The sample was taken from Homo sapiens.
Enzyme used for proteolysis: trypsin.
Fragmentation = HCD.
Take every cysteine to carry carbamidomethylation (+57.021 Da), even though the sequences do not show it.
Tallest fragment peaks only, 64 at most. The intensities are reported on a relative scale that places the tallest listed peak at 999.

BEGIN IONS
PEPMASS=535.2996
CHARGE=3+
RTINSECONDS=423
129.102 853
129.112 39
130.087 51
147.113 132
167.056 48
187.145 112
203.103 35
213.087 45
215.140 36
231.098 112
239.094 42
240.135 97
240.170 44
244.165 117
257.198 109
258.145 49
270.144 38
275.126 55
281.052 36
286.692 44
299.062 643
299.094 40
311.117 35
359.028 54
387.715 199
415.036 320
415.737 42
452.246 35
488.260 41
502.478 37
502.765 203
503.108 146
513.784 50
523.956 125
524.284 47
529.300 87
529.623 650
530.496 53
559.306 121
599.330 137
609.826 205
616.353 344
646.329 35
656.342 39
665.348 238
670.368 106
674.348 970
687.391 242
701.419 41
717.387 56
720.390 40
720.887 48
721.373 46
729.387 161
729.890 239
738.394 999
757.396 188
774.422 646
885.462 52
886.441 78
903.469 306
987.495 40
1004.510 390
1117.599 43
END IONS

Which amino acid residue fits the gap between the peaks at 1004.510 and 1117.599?
Gap of 113.089 observed, consistent with residue mass 113.084 for leucine or isoleucine (L/I).

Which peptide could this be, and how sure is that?
KKETITESAGRQQK (prob. 0.99)

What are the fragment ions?
b2++ = 129.102, y1-NH3 = 130.087, y1 = 147.113, internal TI-CO = 187.145, internal ET-CO = 203.103, internal ET-H2O = 213.087, internal TI = 215.140, internal ET = 231.098, b2-NH3 = 240.170, b2 = 257.198, y2-NH3 = 258.145, y7++ = 387.715, b7++ = 415.737, y9++ = 502.765, precursor-NH3+++ = 529.623, y10++ = 559.306, y5-NH3 = 599.330, y11++ = 609.826, y5 = 616.353, y6-NH3 = 670.368, y12++ = 674.348, y6 = 687.391, b6 = 701.419, b13-H2O++ = 720.390, b13-H2O++ isotope = 720.887, b13++ = 729.387, b13++ isotope = 729.890, y13++ = 738.394, y7-NH3 = 757.396, y7 = 774.422, y8-H2O = 885.462, y8-NH3 = 886.441, y8 = 903.469, y9-NH3 = 987.495, y9 = 1004.510, y10 = 1117.599

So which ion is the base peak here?
You are looking at y13++ at m/z 738.394, which corresponds to the last 13 residues (KETITESAGRQQK), charge 2+.